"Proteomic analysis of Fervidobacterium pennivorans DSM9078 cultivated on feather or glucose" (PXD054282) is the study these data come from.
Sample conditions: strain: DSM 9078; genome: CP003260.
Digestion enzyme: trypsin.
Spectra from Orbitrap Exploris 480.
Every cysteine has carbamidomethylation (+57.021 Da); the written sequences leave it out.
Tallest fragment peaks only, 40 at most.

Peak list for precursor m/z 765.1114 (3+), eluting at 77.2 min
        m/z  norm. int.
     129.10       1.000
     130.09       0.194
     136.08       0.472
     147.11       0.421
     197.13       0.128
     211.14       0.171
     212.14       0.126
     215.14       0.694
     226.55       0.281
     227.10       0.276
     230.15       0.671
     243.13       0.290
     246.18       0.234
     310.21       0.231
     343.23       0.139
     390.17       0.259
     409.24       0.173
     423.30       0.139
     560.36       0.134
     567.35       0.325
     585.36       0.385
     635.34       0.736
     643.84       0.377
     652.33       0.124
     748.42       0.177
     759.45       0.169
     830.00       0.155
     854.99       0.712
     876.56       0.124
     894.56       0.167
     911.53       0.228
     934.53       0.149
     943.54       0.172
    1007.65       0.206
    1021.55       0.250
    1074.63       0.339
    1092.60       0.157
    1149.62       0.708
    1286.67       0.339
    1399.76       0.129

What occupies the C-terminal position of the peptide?
Lysine, i.e. K.

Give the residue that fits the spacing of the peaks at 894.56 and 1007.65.
gap=113.09; residue=leucine or isoleucine (L/I); residue mass=113.08

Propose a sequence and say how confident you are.
ELTKIPLVLHGASSVLPEYVK
P(correct): 99%
Not ruled out: none close

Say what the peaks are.
129.10 y_1-H2O+, 130.09 y_1-NH3+, 136.08 Imm-Y, 147.11 y_1+, 211.14 internal IP, 212.14 internal TK-H2O, 215.14 a_2+, 227.10 internal PE, 230.15 internal TK, 243.13 b_2+, 246.18 y_2+, 310.21 internal PLV, 343.23 internal LTK, 390.17 internal PEY, 409.24 y_3+, 423.30 internal IPLV, 560.36 internal PLVLH, 567.35 b_5-H2O+, 585.36 b_5+, 635.34 y_5+, 643.84 y_12++, 748.42 y_6+, 830.00 b_16++, 854.99 y_16++, 876.56 b_8-H2O+, 894.56 b_8+, 911.53 y_17++, 934.53 y_8+, 1007.65 b_9+, 1021.55 y_9+, 1092.60 y_10+, 1149.62 y_11+, 1286.67 y_12+, 1399.76 y_13+

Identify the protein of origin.
Fructose-1,6-bisphosphate aldolase, class II (Ferpe_0489, H9UAT4), residues 205 to 225.

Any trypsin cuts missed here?
The enzyme failed to cut after K4, giving a count of 1.

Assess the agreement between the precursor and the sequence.
Referenced to the computed m/z of 765.1104, the error is +1.3 ppm.

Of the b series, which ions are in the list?
b2, b5, b8, b9 and b16.